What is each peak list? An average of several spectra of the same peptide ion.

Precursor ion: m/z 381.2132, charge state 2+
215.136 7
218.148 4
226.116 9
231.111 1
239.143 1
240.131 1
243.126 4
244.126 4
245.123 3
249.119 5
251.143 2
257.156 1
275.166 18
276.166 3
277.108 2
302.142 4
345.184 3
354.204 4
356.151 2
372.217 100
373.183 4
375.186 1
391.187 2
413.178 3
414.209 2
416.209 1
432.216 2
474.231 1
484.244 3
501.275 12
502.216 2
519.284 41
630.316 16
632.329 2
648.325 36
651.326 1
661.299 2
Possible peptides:
1) IEFPGAK | confident, 99%
Matched intensity: 83%; Order taken from the database: A6-K7
Peaks accounted for: a2 at 215.14 | y2 at 218.15 | PGA internal at 226.12 | b2 at 243.13 | FP internal at 245.12 | y3-H2O at 257.16 | y3 at 275.17 | y3+i at 276.17 | FPG internal at 302.14 | y4-H2O at 354.20 | y4 at 372.22 | FPGA internal at 373.18 | y5 at 519.28 | y6-H2O at 630.32 | y6 at 648.33

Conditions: Taxon: Zea mays. The peptide ions were fragmented by CID.